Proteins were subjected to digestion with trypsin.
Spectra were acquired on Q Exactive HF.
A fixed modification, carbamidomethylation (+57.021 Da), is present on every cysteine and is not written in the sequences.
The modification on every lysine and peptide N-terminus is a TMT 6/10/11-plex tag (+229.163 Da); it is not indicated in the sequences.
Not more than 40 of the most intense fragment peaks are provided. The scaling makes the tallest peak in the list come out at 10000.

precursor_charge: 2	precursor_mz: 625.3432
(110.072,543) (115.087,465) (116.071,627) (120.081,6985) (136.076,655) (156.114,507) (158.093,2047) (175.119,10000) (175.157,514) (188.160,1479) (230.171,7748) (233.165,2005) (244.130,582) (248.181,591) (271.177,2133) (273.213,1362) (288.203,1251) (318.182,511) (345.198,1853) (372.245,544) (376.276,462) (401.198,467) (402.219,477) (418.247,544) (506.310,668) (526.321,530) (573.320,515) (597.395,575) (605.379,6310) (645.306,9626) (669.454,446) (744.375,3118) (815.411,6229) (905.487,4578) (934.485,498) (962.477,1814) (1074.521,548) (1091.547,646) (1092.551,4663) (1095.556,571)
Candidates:
#1 DGAGDVAFIR, 99%
Elemental formula: C52[13C]4H89N14[15N]O17; Mass error: +4.2 ppm
Labelled peaks: y1 (175.119), b5 (645.306), cleaved tag (230.171), immonium F (120.081), y5 (605.379), b7 (815.411), y9 (905.487), b6 (744.375), y2-NH3 (271.177), y1-NH3 (158.093), b1 (345.198), b8 (962.477), y2 (288.203), y4 (506.310), y3-NH3 (418.247), int(VAF) (318.182), a8 (934.485), b2 (402.219)